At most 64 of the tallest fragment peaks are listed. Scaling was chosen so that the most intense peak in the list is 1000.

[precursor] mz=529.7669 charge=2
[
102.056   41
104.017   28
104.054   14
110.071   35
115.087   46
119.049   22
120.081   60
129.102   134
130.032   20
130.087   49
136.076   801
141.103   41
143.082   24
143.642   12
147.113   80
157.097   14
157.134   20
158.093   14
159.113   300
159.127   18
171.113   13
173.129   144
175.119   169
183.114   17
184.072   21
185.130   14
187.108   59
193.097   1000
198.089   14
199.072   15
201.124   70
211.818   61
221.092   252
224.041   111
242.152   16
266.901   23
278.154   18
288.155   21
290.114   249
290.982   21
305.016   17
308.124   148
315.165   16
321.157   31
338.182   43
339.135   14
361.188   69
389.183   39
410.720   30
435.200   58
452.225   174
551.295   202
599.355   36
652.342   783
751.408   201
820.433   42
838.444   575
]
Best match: GYSVTVNYR
Probability correct: 0.99
Modified residues: none | Theoretical neutral mass: 1057.5193 Da | Precursor mass error: -0.0 ppm | Bond coverage: 7 of 8 | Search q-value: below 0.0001 | Protein match: Putative oxidoreductase YtkK (ytkK, O34308) | Position in protein: 25-33 | Taxon: Bacillus subtilis
Matched peaks:
136.076	immonium Y
158.093	y1-NH3
159.113	int SV-CO
173.129	int VT-CO
175.119	y1
183.114	int VT-H2O
187.108	int SV
193.097	a2
201.124	int VT
221.092	b2
288.155	int SVT
290.114	b3-H2O
308.124	b3
315.165	int TVN
321.157	y2-NH3
338.182	y2
389.183	b4-H2O
410.720	y7-H2O 2+
435.200	y3-NH3
452.225	y3
551.295	y4
652.342	y5
751.408	y6
820.433	y7-H2O
838.444	y7

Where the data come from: The sample comes from Bacillus subtilis subsp. subtilis str. 168. The sample: strain: 168. The proteins had been digested by trypsin. The experiment used Q Exactive as its mass spectrometer.